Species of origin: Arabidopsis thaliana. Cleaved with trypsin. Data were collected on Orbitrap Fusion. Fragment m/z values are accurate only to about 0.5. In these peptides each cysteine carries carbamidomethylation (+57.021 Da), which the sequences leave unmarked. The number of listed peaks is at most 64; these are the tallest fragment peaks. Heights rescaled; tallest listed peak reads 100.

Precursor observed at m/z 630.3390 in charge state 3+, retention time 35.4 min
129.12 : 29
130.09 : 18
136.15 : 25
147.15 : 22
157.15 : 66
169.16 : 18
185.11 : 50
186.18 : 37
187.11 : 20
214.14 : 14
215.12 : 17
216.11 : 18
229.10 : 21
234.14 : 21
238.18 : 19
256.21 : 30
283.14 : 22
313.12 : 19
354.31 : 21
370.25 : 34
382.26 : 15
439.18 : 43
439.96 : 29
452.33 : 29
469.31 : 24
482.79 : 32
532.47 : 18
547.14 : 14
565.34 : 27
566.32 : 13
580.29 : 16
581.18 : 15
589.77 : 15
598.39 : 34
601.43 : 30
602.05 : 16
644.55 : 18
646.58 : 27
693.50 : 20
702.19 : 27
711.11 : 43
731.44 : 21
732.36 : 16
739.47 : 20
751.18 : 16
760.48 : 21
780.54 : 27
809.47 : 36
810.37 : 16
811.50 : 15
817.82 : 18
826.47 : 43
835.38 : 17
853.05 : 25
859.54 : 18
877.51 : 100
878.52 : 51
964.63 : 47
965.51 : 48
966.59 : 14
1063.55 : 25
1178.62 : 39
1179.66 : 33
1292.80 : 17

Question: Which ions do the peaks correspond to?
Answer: y1 at 147.15 | a2 at 157.15 | b2 at 185.11 | y2 at 234.14 | b3-H2O at 238.18 | b3 at 256.21 | b4 at 370.25 | y4 at 452.33 | b5 at 469.31 | y9^2+ at 482.79 | y10^2+ at 532.47 | y5 at 565.34 | y5 isotope at 566.32 | b6-H2O at 580.29 | y11^2+ or b12-H2O^2+ at 589.77 | b6 at 598.39 | y17^3+ at 601.43 | y12^2+ at 646.58 | y6 at 693.50 | y13^2+ at 711.11 | y14^2+ at 760.48 | y7 at 780.54 | b8-NH3 at 809.47 | b8-NH3 isotope at 810.37 | y15^2+ at 817.82 | b8 at 826.47 | y16^2+ at 853.05 | y8-H2O at 859.54 | y8 at 877.51 | y8 isotope at 878.52 | y9 at 964.63 | y10 at 1063.55 | y11 at 1178.62 | y11 isotope at 1179.66

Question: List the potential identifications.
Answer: SPANVEIDVSPSKLAFSK 99%